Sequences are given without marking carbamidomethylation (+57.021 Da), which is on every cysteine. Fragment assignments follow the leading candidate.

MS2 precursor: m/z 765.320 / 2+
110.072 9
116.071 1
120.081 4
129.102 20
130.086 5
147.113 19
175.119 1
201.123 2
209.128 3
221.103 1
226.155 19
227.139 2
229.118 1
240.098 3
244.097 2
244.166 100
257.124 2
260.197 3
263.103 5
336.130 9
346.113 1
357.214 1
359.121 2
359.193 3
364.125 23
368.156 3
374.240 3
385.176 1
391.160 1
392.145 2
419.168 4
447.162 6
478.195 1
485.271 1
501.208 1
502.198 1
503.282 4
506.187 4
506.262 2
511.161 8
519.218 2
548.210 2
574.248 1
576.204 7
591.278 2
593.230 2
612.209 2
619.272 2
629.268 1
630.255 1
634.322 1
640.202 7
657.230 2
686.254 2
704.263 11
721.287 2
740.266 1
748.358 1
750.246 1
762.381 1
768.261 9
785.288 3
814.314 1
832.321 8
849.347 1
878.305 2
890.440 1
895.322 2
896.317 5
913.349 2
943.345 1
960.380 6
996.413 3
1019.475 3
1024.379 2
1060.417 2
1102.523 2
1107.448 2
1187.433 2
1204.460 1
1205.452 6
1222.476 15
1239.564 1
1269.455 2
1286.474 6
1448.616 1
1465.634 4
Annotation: 147.11 = y(1); 244.17 = y(2); 359.19 = y(3); 506.26 = y(4); 634.32 = y(5); 762.38 = y(6); 890.44 = y(7); 1019.48 = y(8); 364.13 = b(3); 511.16 = b(4); 640.20 = b(5); 768.26 = b(6); 896.32 = b(7); 1024.38 = b(8); 1286.47 = b(10); 129.10 = y(1)-H2O; 130.09 = y(1)-NH3; 226.16 = y(2)-H2O; 227.14 = y(2)-NH3; 1102.52 = y(9)-CH4SO; 346.11 = b(3)-H2O; 447.16 = b(4)-CH4SO; 576.20 = b(5)-CH4SO; 704.26 = b(6)-CH4SO; 750.25 = b(6)-H2O; 832.32 = b(7)-CH4SO; 878.31 = b(7)-H2O; 960.38 = b(8)-CH4SO; 1107.45 = b(9)-CH4SO; 1222.48 = b(10)-CH4SO; 1269.46 = b(10)-NH3; 336.13 = a(3); 612.21 = a(5); 740.27 = a(6); 257.12 = internal QQ; 263.10 = internal FD; 391.16 = internal QFD; 519.22 = internal QQFD; 110.07 = immonium H; 120.08 = immonium F
Candidate: (pyro)-QDHM(ox)EQQQFDPK (confidence 0.99)
Elemental formula: C64H92N18O24S; Monoisotopic mass: 1528.6253 Da; Explained intensity: 77%

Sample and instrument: The study covers Spodoptera frugiperda and Trichoplusia ni. Sample conditions: strain: Sf21; material: cells; extract: tryptic peptides, high pH reversed-phase prefractionated; method: MaxQuant Andromeda peak list, HCD FTMS. Protein digestion was performed with trypsin. Fragment m/z values are singly charged equivalents where a charge could be assigned, and as recorded otherwise.